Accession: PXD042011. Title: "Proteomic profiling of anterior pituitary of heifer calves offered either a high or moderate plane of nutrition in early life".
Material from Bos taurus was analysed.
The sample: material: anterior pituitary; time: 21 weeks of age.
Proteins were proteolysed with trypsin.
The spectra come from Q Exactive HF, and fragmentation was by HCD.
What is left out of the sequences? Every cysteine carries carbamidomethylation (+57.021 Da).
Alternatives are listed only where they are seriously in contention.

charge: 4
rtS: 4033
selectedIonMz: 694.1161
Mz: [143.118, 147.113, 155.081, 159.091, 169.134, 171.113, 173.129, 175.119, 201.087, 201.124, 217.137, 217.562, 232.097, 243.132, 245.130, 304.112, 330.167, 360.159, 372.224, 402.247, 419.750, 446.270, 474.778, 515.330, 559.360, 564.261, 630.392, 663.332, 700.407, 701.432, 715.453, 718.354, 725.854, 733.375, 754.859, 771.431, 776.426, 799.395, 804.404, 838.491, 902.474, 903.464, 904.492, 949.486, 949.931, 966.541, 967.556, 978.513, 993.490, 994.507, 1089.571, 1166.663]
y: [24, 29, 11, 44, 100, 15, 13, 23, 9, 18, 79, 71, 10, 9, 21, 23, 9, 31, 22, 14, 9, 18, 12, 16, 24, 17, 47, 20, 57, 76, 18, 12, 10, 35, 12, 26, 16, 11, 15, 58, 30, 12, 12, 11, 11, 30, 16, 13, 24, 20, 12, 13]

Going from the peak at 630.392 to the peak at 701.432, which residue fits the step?
Difference 71.040, in line with alanine (A) (residue mass 71.037).

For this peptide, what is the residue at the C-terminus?
R, that is, arginine.

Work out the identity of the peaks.
175.119 = y1, 446.270 = y4, 559.360 = y5, 630.392 = y6, 701.432 = y7, 838.491 = y8, 419.750 = y8 2+, 966.541 = y9, 1166.663 = y11, 776.426 = y15 2+, 245.130 = b2, 360.159 = b3, 994.507 = b8, 754.859 = b13 2+, 804.404 = b14 2+, 474.778 = y9-H2O 2+, 217.137 = a2

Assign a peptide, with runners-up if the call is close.
1. LMDLLDRHVEDGNVTVQHAALSALR	firm

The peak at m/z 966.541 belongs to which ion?
The peak at m/z 966.541 is y9: the last 9 residues (QHAALSALR), charge 1+.

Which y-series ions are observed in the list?
y1, y4, y5, y6, y7, y8, y9, y11 and y15.

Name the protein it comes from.
Rap1 GTPase-GDP dissociation stimulator 1 (RAP1GDS1, F6RPT3), residues 365 to 389.